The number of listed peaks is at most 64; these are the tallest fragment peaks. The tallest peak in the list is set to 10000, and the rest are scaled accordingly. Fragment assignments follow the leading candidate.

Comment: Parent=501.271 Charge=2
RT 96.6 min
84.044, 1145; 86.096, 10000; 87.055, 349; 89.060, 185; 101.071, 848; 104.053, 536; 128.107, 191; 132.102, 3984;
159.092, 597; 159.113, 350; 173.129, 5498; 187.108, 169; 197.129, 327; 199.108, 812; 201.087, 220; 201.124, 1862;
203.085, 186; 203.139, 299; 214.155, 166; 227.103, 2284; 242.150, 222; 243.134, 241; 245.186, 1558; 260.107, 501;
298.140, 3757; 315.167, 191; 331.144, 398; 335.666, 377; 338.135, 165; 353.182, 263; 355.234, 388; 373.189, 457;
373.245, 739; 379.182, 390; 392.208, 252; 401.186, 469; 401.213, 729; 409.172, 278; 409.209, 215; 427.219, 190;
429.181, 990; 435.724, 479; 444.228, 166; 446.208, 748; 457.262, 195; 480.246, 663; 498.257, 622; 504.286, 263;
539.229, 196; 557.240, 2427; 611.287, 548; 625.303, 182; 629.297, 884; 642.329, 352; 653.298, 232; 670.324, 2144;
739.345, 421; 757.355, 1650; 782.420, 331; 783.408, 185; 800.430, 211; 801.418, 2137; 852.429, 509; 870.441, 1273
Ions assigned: 132.102 = y(1) +L, 245.186 = y(2) +L, 373.245 = y(3) +Q, 504.286 = y(4) +M, 801.418 = y(7) +PEA, 201.124 = b(2) +SL, 427.219 = b(4) +PE, 498.257 = b(5) +A, 629.297 = b(6) +M, 757.355 = b(7) +Q, 870.441 = b(8) +L, 355.234 = y(3)-H2O, 783.408 = y(7)-H2O, 409.209 = b(4)-H2O, 480.246 = b(5)-H2O, 611.287 = b(6)-H2O, 739.345 = b(7)-H2O, 852.429 = b(8)-H2O, 173.129 = a(2), 199.108 = int(PE-CO), 201.087 = int(EA), 203.085 = int(AM), 214.155 = int(QL-CO), 227.103 = int(PE), 242.150 = int(QL), 260.107 = int(MQ), 298.140 = int(PEA), 331.144 = int(AMQ), 373.189 = int(MQL), 429.181 = int(PEAM), 444.228 = int(AMQL), 557.240 = int(PEAMQ), 670.324 = int(PEAMQL), 84.044 = E-H2O immonium, 86.096 = L/I immonium, 101.071 = Q immonium, 104.053 = M immonium
Top hit: SLPEAMQLL
Est. probability: 0.99
Modified residues: none
Theoretical neutral mass: 1000.5263 Da
Explained intensity: 85%
Bonds covered: 6 of 8
Protein match: Pre-rRNA-processing protein TSR1 homolog (TSR1, Q2NL82)
Protein positions: 95-103

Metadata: Source organism: Homo sapiens. Recorded for this sample: run type: fraction series; strain: SK-N-MC expressing HLA-A*02:01; material: cells; health: Ewing sarcoma; treatment: interferon gamma; dose: 100 IU/mL; time: 24 h; extract: HLA class I peptides (bb7.2 immunoprecipitation); fraction: 1. Digestion: none; peptides measured without protease treatment. Setup: Orbitrap Fusion, HCD.